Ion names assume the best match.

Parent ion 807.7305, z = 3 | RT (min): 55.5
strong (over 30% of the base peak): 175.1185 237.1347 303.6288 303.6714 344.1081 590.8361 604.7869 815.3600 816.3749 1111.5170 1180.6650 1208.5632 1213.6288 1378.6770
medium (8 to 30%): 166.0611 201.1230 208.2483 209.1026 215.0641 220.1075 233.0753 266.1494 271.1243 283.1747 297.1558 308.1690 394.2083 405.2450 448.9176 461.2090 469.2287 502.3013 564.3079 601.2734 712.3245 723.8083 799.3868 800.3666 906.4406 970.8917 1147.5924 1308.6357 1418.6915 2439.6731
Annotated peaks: 175.1185 = y1; 266.1494 = PPA internal; 297.1558 = PAQ internal; 394.2083 = PPAQ internal; 461.2090 = y5; 502.3013 = PPPPL internal; 604.7869 = y13++; 712.3245 = b8; 815.3600 = y9; 906.4406 = b10; 1111.5170 = y12; 1208.5632 = y13; 1213.6288 = b13; 1418.6915 = y15
Peptide call: GPK[+58.0055]GEGAGPPPPLPPAQPGAEGGGDR, probability 25%
Measured neutral mass: 2420.170 Da

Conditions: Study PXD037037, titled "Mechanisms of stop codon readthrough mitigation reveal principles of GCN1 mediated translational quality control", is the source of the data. Organisms in this study: Caenorhabditis elegans and Homo sapiens. Protein cleavage by trypsin. Which instrument and fragmentation? Q Exactive HF and HCD.